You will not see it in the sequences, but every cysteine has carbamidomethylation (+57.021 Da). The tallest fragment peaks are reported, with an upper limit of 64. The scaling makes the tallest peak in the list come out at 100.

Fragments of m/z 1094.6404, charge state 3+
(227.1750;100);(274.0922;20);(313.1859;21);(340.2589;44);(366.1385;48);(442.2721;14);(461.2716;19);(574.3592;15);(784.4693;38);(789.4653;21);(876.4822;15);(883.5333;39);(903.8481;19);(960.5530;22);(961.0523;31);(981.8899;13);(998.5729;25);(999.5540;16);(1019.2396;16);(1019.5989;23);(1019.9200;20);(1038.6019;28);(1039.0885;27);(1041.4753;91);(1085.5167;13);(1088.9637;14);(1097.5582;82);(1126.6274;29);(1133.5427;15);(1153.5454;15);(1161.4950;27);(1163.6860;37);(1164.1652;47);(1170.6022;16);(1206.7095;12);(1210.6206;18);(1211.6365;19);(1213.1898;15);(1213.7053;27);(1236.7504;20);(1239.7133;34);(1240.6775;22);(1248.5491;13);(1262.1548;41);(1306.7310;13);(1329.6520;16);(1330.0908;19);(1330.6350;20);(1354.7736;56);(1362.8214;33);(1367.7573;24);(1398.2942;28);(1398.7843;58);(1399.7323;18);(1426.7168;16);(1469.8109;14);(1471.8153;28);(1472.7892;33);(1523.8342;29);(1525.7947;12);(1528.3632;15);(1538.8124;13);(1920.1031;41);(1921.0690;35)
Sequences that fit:
1. LLLFSPSVVHLGVPLSVGVQLQDVPRGQ(+0.98)VVK	strong
Chemical formula: C152H253N39O41
Precursor mass error: +2.5 ppm
Intensity explained: 46%
Order not shown by the fragments: P6-V8, H10-L11, G12-V13, P14-V17, G18-V19, P25-K31
Identified fragments:
y7	784.4693
y8	883.5333
y8(2+)	442.2721
y9	998.5729
y10	1126.6274
y11	1239.7133
y12	1367.7573
y14	1523.8342
y18	1920.1031
y18(2+)	960.5530
y20(2+)	1038.6019
y22(2+)	1163.6860
y23(2+)	1213.1898
y26(2+)	1354.7736
y27(2+)	1398.2942
y28(2+)	1471.8153
y29(2+)	1528.3632
b2	227.1750
b3	340.2589
b5	574.3592
b11	1206.7095
b13	1362.8214
parent-NH3(3+)	1088.9637
y18(2+) iso1	961.0523
y27(2+) iso1	1398.7843

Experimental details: The sample was prepared from Homo sapiens. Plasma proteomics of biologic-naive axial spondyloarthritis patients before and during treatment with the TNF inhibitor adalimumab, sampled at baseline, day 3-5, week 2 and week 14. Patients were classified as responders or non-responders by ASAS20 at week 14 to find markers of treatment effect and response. Sample conditions: material: depleted plasma; treatment: adalimumab; clinical group: axial spondyloarthritis, non-responder. Digestion was done with trypsin. Mass spectrometer used: Q Exactive HF.